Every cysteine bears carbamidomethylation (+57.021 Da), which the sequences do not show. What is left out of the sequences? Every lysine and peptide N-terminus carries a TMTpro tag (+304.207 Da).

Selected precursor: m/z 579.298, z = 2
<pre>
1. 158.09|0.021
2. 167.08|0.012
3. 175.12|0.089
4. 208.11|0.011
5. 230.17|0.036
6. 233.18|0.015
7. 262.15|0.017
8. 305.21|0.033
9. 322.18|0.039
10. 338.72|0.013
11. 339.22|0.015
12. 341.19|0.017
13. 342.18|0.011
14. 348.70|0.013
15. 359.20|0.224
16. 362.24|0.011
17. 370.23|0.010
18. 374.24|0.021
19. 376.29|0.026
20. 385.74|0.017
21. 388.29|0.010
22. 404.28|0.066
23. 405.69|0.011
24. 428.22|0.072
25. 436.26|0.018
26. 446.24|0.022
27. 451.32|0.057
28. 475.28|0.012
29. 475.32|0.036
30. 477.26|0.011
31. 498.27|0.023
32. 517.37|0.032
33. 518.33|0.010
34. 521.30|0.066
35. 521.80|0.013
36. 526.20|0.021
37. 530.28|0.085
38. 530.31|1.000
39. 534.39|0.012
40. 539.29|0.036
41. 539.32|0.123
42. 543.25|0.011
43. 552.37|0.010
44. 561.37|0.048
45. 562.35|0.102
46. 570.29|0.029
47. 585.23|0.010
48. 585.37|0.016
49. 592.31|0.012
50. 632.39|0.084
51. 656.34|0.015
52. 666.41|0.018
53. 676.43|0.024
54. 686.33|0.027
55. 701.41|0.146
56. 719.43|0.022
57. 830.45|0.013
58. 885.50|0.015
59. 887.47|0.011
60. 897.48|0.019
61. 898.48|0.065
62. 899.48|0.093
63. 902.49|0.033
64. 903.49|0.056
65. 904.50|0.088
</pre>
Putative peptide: VLDS(+79.97)PSR
Match probability: 99%
Mods: phosphorylation on S4; Chemical formula: C40[13C]7H82N11[15N]2O18P; Share of listed intensity explained: 57%; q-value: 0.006; Residues whose order the peaks leave open: none
Ion assignments:
158.09,y1-NH3
175.12,y1
262.15,y2
305.21,cleaved tag
341.19,y3-H2O
342.18,y3-NH3
359.20,y3
376.29,a1
404.28,b1
428.22,y4-H3PO4
517.37,b2
526.20,y4
530.31,p-H3PO4(2+)
543.25,y5-H3PO4
570.29,p-H2O(2+)
632.39,b3
656.34,y6-H3PO4
701.41,b4-H3PO4
885.50,b6-H3PO4

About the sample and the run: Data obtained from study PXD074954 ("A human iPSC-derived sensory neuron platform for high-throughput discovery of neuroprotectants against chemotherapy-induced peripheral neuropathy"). The sample was sourced from Homo sapiens. Protease: trypsin. Instrument: Orbitrap Ascend, HCD.